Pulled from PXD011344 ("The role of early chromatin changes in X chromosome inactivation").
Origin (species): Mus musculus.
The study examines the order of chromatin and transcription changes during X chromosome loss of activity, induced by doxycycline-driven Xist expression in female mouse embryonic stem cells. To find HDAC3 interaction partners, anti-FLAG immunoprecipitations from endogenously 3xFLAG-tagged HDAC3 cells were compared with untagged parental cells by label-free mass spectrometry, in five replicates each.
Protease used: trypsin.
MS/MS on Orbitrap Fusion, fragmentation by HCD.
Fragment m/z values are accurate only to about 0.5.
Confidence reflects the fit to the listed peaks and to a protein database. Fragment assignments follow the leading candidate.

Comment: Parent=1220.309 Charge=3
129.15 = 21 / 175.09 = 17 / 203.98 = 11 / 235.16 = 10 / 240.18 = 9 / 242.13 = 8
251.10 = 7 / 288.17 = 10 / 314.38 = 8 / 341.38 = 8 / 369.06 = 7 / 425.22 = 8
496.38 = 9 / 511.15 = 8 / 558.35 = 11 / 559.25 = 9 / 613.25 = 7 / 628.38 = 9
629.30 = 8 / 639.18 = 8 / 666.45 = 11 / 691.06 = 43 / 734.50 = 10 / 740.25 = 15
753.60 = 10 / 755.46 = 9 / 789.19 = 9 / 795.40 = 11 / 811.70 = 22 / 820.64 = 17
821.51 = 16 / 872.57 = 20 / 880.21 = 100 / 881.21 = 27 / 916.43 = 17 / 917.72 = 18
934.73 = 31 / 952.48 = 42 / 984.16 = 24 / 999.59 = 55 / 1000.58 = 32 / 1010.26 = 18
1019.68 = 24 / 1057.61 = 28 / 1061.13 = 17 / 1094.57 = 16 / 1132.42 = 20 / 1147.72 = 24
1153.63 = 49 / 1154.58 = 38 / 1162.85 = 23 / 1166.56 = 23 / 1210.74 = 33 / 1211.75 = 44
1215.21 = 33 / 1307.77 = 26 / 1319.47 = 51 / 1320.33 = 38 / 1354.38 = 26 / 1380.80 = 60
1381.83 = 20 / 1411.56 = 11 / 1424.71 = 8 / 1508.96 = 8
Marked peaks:
  1057.61 y9+
  1380.80 y12+ +PLL
  1508.96 y13+ +Q
  811.70 y14++ +L
  1354.38 y25++
  288.17 b3+ +SIS
  952.48 b9+
  934.73 b18++
  984.16 b19++ +V
  1019.68 b20++ +A
  129.15 y1-H2O+
  242.13 y2-H2O+
  1153.63 y32+++ or y10-NH3+
  1381.83 y12+ isotope
Possible peptides:
1. SISYSSQKAPSGVSETEEVALQPLLTPKDEVQLK (confidence 0.90)
Modified residues: none | Elemental formula: C160H264N40O57 | Calculated mass: 3657.8989 Da | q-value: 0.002 | Taxon: Mus musculus | Measured neutral mass: 3657.905 Da